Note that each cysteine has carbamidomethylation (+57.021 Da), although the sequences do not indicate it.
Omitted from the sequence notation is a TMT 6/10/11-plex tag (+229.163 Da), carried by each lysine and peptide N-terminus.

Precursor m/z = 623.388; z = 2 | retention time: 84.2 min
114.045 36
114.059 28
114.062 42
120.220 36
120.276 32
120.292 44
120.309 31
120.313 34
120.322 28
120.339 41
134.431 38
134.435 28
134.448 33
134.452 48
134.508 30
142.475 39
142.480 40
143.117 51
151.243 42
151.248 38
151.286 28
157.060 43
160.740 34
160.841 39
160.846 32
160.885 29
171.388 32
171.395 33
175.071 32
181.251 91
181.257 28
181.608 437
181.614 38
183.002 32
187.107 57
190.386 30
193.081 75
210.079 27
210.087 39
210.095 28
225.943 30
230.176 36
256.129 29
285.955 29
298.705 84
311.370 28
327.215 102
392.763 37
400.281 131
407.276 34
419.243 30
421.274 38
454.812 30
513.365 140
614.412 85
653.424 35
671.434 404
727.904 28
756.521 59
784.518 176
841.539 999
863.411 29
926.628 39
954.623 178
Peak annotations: 175.071 y2-H2O | 187.107 int(VS) | 193.081 y2 | 400.281 b2 | 513.365 b3 | 614.412 b4 | 653.424 b5-H2O | 671.434 b5 | 756.521 a6 | 784.518 b6 | 841.539 b7 | 926.628 a8 | 954.623 b8
ID: AVITGLGIVSS (99%)
Chemical formula: C53[13C]4H101N12[15N]O17 | Theoretical neutral mass: 1244.7543 Da | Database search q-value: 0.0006 | From protein: 3-oxoacyl-[acyl-carrier-protein] synthase 1 (fabB, P0A953) | Species: Escherichia coli | Order not shown by the fragments: A1-V2

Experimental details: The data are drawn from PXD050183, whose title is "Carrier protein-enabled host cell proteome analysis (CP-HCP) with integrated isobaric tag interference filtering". The biological material was derived from Escherichia coli. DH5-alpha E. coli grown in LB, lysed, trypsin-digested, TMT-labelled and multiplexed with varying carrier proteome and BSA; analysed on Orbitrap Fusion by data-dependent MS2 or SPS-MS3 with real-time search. The sample: strain: DH5-alpha; material: cell lysate digest; medium: LB broth. The digestion used trypsin. Spectra were acquired by HCD fragmentation; the instrument was Orbitrap Fusion.